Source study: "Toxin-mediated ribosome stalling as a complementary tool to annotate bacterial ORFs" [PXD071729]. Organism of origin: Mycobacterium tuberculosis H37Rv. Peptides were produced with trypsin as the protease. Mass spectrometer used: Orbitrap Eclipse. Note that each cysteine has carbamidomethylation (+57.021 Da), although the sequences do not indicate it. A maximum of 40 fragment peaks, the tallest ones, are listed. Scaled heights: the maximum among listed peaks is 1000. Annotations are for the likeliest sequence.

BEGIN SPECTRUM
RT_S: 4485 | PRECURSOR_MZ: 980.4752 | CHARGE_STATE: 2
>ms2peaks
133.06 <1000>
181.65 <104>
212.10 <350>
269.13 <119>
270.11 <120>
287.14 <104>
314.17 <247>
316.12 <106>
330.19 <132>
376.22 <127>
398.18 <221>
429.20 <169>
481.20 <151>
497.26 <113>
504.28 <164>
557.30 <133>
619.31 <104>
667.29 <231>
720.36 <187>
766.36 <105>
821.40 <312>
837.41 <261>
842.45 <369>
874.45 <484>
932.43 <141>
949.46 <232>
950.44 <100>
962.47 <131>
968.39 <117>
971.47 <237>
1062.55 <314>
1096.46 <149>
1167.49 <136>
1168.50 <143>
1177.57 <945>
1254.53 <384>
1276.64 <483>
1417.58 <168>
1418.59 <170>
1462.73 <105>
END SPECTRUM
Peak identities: 212.10 is int. PN; 269.13 is b3-H2O; 270.11 is b3-NH3; 287.14 is b3; 376.22 is y4; 398.18 is int. PNW; 481.20 is b5-NH3; 504.28 is y5; 619.31 is y6; 667.29 is b6-NH3; 720.36 is y7; 821.40 is y8; 837.41 is y15^2; 932.43 is y9-NH3; 949.46 is y9; 971.47 is precursor-H2O^2; 1062.55 is y10; 1177.57 is y11; 1276.64 is y12; 1462.73 is y13
Putative peptide: QGTPNWVDLQTTDQSAAK
Confidence in the match: very high
Formula: C83H130N24O31; Explained intensity: 52%; Protein match: Putative glyoxylase CFP32 (cfp32, P9WIR3); Stretches of unproven order: Q1-T3, P4-N5, S15-K18